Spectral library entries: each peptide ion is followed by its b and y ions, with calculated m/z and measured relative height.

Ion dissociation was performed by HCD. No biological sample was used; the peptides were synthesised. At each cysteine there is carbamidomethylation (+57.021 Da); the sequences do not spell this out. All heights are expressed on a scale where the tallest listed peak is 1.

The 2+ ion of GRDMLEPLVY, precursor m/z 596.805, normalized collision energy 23
182.081 0.26 <y1>
281.150 0.24 <y2>
351.666 0.01 <b6 2+>
394.234 0.01 <y3>
400.192 0.25 <b7 2+>
456.734 0.38 <b8 2+>
491.286 0.19 <y4>
506.268 1.00 <b9 2+>
573.281 0.04 <b5>
620.329 0.01 <y5>
702.324 0.39 <b6>
799.377 0.01 <b7>
912.461 0.84 <b8>
1011.529 0.37 <b9>

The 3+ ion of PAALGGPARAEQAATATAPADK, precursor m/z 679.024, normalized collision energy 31
147.113 0.10 <y1>
169.097 0.68 <b2>
240.134 1.00 <b3>
262.140 0.16 <y2>
333.177 0.03 <y3>
353.218 0.19 <b4>
396.230 0.01 <b9 2+>
410.240 0.05 <b5>
430.230 0.81 <y4>
431.748 0.01 <b10 2+>
467.261 0.03 <b6>
496.270 0.03 <b11 2+>
501.267 0.15 <y5>
560.299 0.08 <b12 2+>
587.291 0.01 <y12 2+>
595.817 0.10 <b13 2+>
602.314 0.13 <y6>
631.336 0.08 <b14 2+>
673.352 0.22 <y7>
681.860 0.04 <b15 2+>
700.860 0.01 <y14 2+>
717.378 0.01 <b16 2+>
736.379 0.01 <y15 2+>
767.902 0.01 <b17 2+>
774.399 0.13 <y8>
784.905 0.11 <y16 2+>
791.452 0.01 <b9>
803.421 0.01 <b18 2+>
813.416 0.21 <y17 2+>
841.926 0.85 <y18 2+>
845.436 0.07 <y9>
898.469 0.35 <y19 2+>
916.473 0.06 <y10>
933.987 0.47 <y20 2+>
969.506 0.27 <y21 2+>
991.532 0.03 <b11>
1044.532 0.02 <y11>
1119.591 0.01 <b12>
1190.628 0.01 <b13>
1261.665 0.02 <b14>

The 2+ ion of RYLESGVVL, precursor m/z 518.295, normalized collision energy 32
132.102 0.18 <y1>
231.170 0.22 <y2>
281.653 0.01 <b4 2+>
325.169 0.01 <b5 2+>
433.256 0.01 <b3>
562.298 0.04 <b4>
649.330 0.02 <b5>
706.352 0.53 <b6>
805.420 1.00 <b7>
904.489 0.23 <b8>

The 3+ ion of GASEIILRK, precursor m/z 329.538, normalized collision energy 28
129.066 0.22 <b2>
147.113 0.98 <y1>
265.195 0.11 <y4 2+>
303.214 0.19 <y2>
321.737 0.21 <y5 2+>
386.258 0.06 <y6 2+>
416.298 0.73 <y3>
429.774 0.35 <y7 2+>
529.382 1.00 <y4>
642.466 0.80 <y5>
771.509 0.05 <y6>

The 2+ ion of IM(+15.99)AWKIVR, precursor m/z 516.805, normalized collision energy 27
175.119 0.14 <y1>
261.127 0.31 <b2>
274.187 0.07 <y2>
332.164 0.16 <b3>
351.227 0.02 <y5 2+>
386.745 0.17 <y6 2+>
387.271 0.14 <y3>
460.263 0.84 <y7 2+>
515.366 0.26 <y4>
518.243 0.05 <b4>
646.338 0.01 <b5>
701.446 0.28 <y5>
759.422 0.03 <b6>
772.483 1.00 <y6>
858.491 0.05 <b7>
919.518 0.08 <y7>

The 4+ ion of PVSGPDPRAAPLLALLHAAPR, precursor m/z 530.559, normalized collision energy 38
175.119 0.07 <y1>
197.128 0.26 <b2>
272.172 0.11 <y2>
276.156 0.65 <y5 2+>
284.160 0.15 <b3>
332.698 0.16 <y6 2+>
341.182 0.07 <b4>
343.209 0.19 <y3>
389.240 0.07 <y7 2+>
414.246 0.73 <y4>
424.759 0.07 <y8 2+>
474.749 0.03 <b10 2+>
481.301 0.03 <y9 2+>
522.991 0.65 <y15 3+>
551.305 1.00 <y5>
553.262 0.23 <b6>
579.817 0.08 <b12 2+>
586.369 0.01 <y11 2+>
612.692 0.02 <y18 3+>
636.359 0.05 <b13 2+>
641.702 0.08 <y19 3+>
664.389 0.42 <y6>
671.878 0.02 <b14 2+>
674.725 0.02 <y20 3+>
777.473 0.20 <y7>
783.983 0.06 <y15 2+>
848.510 0.18 <y8>
961.594 0.05 <y9>
962.050 0.01 <y19 2+>
1158.627 0.02 <b12>
1342.748 0.01 <b14>

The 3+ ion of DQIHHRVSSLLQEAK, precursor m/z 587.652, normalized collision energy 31
147.113 0.31 <y1>
218.150 0.51 <y2>
244.093 0.65 <b2>
347.193 0.06 <y3>
357.177 0.05 <b3>
394.202 0.15 <b6 2+>
443.736 0.07 <b7 2+>
475.251 0.04 <y4>
487.252 0.07 <b8 2+>
494.236 0.14 <b4>
530.768 0.12 <b9 2+>
565.830 0.22 <y10 2+>
587.310 0.54 <b10 2+>
631.295 0.05 <b5>
634.359 0.76 <y11 2+>
643.852 0.34 <b11 2+>
701.419 0.01 <y6>
702.889 1.00 <y12 2+>
707.881 0.45 <b12 2+>
759.431 0.49 <y13 2+>
772.402 0.62 <b13 2+>
787.396 0.01 <b6>
788.451 0.07 <y7>
807.921 0.14 <b14 2+>
875.483 0.10 <y8>
886.464 0.01 <b7>
974.552 0.05 <y9>
1173.612 0.04 <b10>
1286.696 0.04 <b11>

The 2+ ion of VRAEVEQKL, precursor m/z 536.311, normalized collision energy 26
132.102 0.03 <y1>
256.177 0.03 <b2>
260.197 0.23 <y2>
327.214 0.01 <b3>
342.687 0.03 <b6 2+>
388.255 0.12 <y3>
406.717 0.03 <b7 2+>
456.257 0.10 <b4>
470.764 0.12 <b8 2+>
486.777 0.01 <y8 2+>
517.298 0.03 <y4>
555.325 0.25 <b5>
616.366 0.03 <y5>
684.367 0.68 <b6>
745.409 0.01 <y6>
812.426 1.00 <b7>
816.446 0.03 <y7>
940.521 0.07 <b8>

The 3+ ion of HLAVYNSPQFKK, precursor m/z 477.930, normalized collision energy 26
147.113 0.36 <y1>
251.150 0.44 <b2>
275.208 0.05 <y2>
322.187 0.16 <b3>
324.197 0.55 <y5 2+>
349.685 0.16 <b6 2+>
367.713 0.25 <y6 2+>
393.201 0.13 <b7 2+>
421.256 0.90 <b4>
424.735 0.09 <y7 2+>
506.267 0.14 <y8 2+>
555.801 0.09 <y9 2+>
584.319 0.62 <b5>
591.319 0.38 <y10 2+>
647.388 1.00 <y5>
647.861 0.18 <y11 2+>
698.362 0.48 <b6>
734.420 0.32 <y6>
785.394 0.16 <b7>
848.462 0.18 <y7>
1010.505 0.05 <b9>
1011.526 0.07 <y8>

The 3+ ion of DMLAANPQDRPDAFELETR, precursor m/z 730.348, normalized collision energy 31
175.119 0.30 <y1>
247.075 0.50 <b2>
276.167 0.15 <y2>
360.159 0.23 <b3>
431.196 0.07 <b4>
502.233 0.04 <b5>
617.315 0.19 <y10 2+>
787.384 0.80 <y13 2+>
844.405 0.39 <y14 2+>
865.441 0.14 <y7>
879.924 0.78 <y15 2+>
915.442 1.00 <y16 2+>
971.984 0.40 <y17 2+>
1077.521 0.09 <y9>